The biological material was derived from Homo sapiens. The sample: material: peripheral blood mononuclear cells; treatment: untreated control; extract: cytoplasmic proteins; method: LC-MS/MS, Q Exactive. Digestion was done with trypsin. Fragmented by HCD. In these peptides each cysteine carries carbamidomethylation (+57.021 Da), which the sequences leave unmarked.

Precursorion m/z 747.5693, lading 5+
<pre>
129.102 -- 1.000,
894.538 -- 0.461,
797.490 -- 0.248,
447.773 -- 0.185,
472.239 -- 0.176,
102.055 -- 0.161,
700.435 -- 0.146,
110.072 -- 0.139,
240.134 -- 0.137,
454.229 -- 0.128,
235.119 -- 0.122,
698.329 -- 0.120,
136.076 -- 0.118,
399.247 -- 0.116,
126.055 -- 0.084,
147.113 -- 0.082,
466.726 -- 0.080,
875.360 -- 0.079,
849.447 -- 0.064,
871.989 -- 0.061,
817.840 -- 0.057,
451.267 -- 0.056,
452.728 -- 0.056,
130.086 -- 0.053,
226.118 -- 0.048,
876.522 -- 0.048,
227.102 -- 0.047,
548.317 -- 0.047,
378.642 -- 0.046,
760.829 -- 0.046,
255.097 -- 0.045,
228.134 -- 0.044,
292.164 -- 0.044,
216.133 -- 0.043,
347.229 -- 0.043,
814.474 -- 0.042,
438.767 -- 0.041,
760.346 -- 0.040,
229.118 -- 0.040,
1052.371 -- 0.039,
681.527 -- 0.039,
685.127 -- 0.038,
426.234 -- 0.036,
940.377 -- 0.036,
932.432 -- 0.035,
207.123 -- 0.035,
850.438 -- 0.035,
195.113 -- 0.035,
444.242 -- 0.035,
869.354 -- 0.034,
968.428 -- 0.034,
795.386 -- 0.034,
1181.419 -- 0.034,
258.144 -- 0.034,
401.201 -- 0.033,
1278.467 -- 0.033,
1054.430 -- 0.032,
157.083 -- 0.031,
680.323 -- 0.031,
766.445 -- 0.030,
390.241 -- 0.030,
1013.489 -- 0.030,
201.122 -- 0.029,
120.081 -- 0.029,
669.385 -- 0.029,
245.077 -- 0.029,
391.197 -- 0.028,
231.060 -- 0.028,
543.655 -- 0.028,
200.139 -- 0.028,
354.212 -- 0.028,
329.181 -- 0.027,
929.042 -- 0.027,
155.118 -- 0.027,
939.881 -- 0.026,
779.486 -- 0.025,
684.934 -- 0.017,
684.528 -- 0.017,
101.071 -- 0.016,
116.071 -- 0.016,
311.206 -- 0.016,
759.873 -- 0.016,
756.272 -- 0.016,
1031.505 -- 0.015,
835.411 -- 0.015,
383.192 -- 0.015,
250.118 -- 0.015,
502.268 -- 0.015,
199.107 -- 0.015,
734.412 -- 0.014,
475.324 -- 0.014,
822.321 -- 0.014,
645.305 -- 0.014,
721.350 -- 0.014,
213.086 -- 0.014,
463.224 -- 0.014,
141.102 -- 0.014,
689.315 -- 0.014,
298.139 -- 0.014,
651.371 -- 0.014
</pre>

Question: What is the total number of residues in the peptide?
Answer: Residues: 32.

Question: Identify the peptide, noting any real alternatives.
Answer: [Acetyl]-TEKAPEPHVEEDDDDELDSKLNYKPPPQKSLK 0.99

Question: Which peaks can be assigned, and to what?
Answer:
imm Q 101.07
imm E 102.06
imm H 110.07
a1 116.07
y1-H2O 129.10
y1-NH3 130.09
imm Y 136.08
y1 147.11
internal PP 195.11
internal PE-CO 199.11
internal KA 200.14
internal SL 201.12
internal PH-CO 207.12
internal SK 216.13
internal PQ 226.12
internal PE 227.10
internal LN 228.13
internal VE 229.12
internal DD 231.06
internal PH 235.12
internal EK-H2O 240.13
internal ED 245.08
b2-H2O 255.10
internal EK 258.14
internal YK 292.16
internal APE 298.14
internal EKA 329.18
y3 347.23
internal PQK 354.21
b3-H2O 383.19
y7-H2O²⁺ 390.24
internal LNY 391.20
y7²⁺ 399.25
b3 401.20
internal EKAP 426.23
y8-H2O²⁺ 438.77
a4 444.24
y8²⁺ 447.77
internal PPQK 451.27
b4-H2O 454.23
b8²⁺ 466.73
b4 472.24
y4 475.32
internal PPPQK 548.32
b11²⁺ 645.31
b6-H2O 680.32
b6 698.33
y6 700.44
y7-H2O 779.49
b7 795.39
y7 797.49
y14²⁺ 814.47
b14²⁺ 817.84
y15²⁺ 871.99
b15²⁺ 875.36
y8-H2O 876.52
y8 894.54
b8 932.43
b16²⁺ 939.88
b16²⁺ M+1 940.38
b9-H2O 1013.49
b9 1031.51

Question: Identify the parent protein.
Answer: Rho GDP-dissociation inhibitor 2 (ARHGDIB, P52566), residues 2 to 33.

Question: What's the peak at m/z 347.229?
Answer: It is y3 at m/z 347.229: the last 3 residues (SLK), charge 1+.